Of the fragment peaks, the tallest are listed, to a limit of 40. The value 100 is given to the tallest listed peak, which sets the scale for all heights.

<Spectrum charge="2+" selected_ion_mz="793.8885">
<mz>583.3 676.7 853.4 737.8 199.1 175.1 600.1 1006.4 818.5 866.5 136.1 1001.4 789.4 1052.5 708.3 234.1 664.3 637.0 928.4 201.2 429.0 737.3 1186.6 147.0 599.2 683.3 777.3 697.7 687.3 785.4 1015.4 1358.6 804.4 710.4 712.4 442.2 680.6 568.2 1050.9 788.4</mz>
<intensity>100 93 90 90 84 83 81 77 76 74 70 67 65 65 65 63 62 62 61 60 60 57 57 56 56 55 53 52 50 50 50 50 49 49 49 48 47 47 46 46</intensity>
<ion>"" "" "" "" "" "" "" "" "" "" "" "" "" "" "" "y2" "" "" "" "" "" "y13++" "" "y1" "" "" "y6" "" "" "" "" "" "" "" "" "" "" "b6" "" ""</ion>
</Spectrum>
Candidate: IPENGGEIDWEISK (90%)
Modifications: none
Precursor mass error: +0.0 ppm
Share of listed intensity explained: 11%
Bonds covered: 5 of 13
Protein: Glycosyl transferase, family 2 (Tery_2707, Q111C8)
Position in protein: 1028-1041
Organism: Trichodesmium erythraeum
Neutral mass: 1585.762 Da

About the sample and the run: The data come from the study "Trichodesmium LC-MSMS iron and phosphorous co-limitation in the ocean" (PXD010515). Sample species: Trichodesmium erythraeum IMS101. Sample conditions: strain: IMS101. Protease used: trypsin. The measurements were made on Orbitrap Fusion. Expect fragment mass errors of up to 0.5 m/z.